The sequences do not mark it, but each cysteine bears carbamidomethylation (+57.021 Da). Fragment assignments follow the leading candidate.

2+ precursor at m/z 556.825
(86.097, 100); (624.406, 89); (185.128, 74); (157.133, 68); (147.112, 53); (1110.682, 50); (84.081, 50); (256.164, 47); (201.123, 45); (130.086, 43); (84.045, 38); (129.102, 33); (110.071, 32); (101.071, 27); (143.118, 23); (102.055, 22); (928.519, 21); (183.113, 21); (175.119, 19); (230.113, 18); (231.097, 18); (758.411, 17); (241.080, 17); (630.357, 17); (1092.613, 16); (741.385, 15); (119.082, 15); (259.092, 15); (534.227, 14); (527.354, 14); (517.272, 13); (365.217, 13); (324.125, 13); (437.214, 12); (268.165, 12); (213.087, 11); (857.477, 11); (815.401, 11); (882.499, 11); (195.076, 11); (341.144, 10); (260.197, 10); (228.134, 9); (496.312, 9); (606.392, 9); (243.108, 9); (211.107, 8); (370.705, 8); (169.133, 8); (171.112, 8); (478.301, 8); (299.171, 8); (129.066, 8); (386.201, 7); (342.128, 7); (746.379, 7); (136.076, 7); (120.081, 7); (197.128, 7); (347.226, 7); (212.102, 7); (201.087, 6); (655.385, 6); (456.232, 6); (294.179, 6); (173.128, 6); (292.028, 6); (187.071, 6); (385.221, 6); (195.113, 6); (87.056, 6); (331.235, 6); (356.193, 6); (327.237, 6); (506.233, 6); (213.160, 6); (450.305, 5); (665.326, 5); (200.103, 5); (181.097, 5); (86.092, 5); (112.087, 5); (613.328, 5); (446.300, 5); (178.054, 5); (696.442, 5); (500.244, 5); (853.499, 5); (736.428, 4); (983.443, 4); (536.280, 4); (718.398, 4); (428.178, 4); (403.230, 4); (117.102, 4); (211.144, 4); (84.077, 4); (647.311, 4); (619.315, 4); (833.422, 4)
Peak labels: 84.045 (immonium Q-NH3), 84.081 (immonium K-NH3), 86.097 (immonium L/I), 87.056 (immonium N), 101.071 (immonium Q), 129.102 (y1-H2O), 130.086 (y1-NH3), 147.112 (y1), 157.133 (a2), 185.128 (b2), 256.164 (b3), 299.171 (internal AVQ), 356.193 (internal QLN), 385.221 (y3-H2O), 386.201 (y3-NH3), 403.230 (y3), 500.244 (y4-NH3), 517.272 (y4), 613.328 (y5-NH3), 630.357 (y5), 741.385 (y6-NH3), 758.411 (y6), 857.477 (y7), 928.519 (y8)
Candidate sequences:
- ALAVQLNQQK	0.99
Monoisotopic mass: 1111.6350 Da
Cleavages seen: 7 of 9
Source protein: Dystonin (Dst, A0A8I5ZQD4)
Residues: 1503-1512
Species: Rattus norvegicus

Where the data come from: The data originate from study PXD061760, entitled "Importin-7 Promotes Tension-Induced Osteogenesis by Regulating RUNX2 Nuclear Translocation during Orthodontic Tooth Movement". Organism(s): Rattus norvegicus. Sample conditions: material: bone marrow mesenchymal stem cells (lysate); pull-down: anti-IPO7 antibody; extract: immunoprecipitate. Digestion enzyme: trypsin. For these measurements the instrument was Q Exactive. The peak lists were processed by MaxQuant, which moves fragments of known charge to their 1+ m/z.